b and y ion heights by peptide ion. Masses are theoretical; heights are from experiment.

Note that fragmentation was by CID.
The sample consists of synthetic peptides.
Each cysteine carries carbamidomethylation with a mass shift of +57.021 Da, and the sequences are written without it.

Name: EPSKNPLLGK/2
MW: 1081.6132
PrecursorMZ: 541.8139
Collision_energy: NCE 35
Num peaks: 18
204.134 29 y2
227.103 5 b2
317.218 20 y3
385.250 4 y7^2
428.766 43 y8^2
430.302 4 y4
442.230 3 b4
468.761 4 b9^2
477.293 100 y9^2
527.355 30 y5
556.273 1 b5
641.398 40 y6
653.325 3 b6
766.409 2 b7
769.493 6 y7
856.525 21 y8
879.493 9 b8
936.515 11 b9

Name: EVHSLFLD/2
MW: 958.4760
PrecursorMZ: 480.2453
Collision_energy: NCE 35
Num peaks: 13
229.118 3 b2
247.129 39 y2
357.184 3 b6^2
366.177 3 b3
394.197 10 y3
413.727 100 b7^2
453.209 7 b4
507.281 1 y4
566.293 11 b5
594.313 3 y5
713.362 66 b6
731.372 3 y6
826.446 90 b7

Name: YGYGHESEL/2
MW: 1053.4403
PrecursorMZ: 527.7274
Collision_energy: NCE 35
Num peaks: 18
221.092 11 b2
261.145 3 y2
348.177 3 y3
384.155 5 b3
397.659 3 b7^2
417.685 9 y7^2
441.177 2 b4
446.196 3 y8^2
462.180 100 b8^2
477.219 4 y4
578.236 9 b5
614.278 3 y5
671.299 15 y6
707.278 11 b6
794.310 18 b7
834.363 24 y7
891.384 15 y8
923.353 54 b8

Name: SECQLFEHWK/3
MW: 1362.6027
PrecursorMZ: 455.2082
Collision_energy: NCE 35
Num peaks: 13
217.082 10 b2
333.192 2 y2
373.685 3 y5^2
377.113 1 b3
430.227 2 y6^2
470.251 1 y3
494.256 4 y7^2
505.171 1 b4
574.271 100 y8^2
599.294 2 y4
618.255 2 b5
638.793 5 y9^2
746.362 2 y5